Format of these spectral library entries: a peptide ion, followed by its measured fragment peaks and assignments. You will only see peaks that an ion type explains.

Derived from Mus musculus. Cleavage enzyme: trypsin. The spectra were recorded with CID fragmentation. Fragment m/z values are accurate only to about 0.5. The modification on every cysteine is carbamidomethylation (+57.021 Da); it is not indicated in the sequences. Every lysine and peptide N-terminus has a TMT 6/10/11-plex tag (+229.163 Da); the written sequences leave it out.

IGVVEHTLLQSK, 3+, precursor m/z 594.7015
376.24 112 y1
377.13 37 y1 iso1
432.97 81 b6++
463.26 172 y2
464.27 31 y2 iso1
474.37 89 b7-H2O++
483.35 256 b7++
530.98 268 b8-H2O++
539.97 355 b8++
573.25 83 y3-H2O
588.91 999 parent-H2O+++
591.24 113 y3
660.57 246 b10++
704.25 316 y4 or b11++
817.54 64 y5
Match probability: 99%